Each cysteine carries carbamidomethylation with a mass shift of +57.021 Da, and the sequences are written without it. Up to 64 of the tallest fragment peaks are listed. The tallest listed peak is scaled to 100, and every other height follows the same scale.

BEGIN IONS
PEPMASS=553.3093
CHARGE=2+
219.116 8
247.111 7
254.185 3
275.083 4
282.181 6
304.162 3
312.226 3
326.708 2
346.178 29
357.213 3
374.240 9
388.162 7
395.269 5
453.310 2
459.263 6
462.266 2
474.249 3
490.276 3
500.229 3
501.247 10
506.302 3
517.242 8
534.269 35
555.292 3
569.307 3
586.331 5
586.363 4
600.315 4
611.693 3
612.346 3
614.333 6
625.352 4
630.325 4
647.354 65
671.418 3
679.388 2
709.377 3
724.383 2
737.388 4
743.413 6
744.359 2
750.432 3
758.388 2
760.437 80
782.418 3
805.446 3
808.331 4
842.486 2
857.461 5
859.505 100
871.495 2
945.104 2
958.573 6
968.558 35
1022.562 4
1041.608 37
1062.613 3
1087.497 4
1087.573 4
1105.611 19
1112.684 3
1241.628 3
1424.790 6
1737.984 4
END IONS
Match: M[+15.9949]VVLLCNLK
Estimated probability: 99%
Other contenders: nothing close
Modifications: oxidation on M1; Monoisotopic mass: 1104.6035 Da; Mass error: +0.5 ppm; Explained intensity: 67%; Bonds covered: 6 of 8; Taxon: Mus musculus
Fragment ions: 859.505 is y_7, 760.437 is y_6, 647.354 is y_5, 534.269 is y_4, 346.178 is b_3, 1105.611 is precursor, 501.247 is internal LLCN, 374.240 is y_3, 219.116 is a_2, 517.242 is y_4-NH3, 247.111 is b_2, 388.162 is internal LCN, 282.181 is b_3-CH4SO, 958.573 is y_8, 459.263 is b_4, 743.413 is y_6-NH3, 275.083 is internal CN, 630.325 is y_5-NH3, 782.418 is b_7-CH4SO, 357.213 is y_3-NH3, 312.226 is internal VVL, 842.486 is y_7-NH3

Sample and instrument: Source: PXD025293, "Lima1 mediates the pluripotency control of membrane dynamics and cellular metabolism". Biological source: Mus musculus. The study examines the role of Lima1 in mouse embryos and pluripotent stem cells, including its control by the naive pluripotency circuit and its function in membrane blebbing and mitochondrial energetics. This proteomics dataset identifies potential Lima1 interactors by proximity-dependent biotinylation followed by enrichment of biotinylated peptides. Sample details: treatment: proximity-dependent biotinylation of Lima1 interactors; extract: anti-biotin antibody enrichment of biotinylated peptides. The protease here was trypsin. Note that the instrument was timsTOF Pro. Peaks come from MaxQuant's processed lists, in which most multiply charged fragments are given as 1+.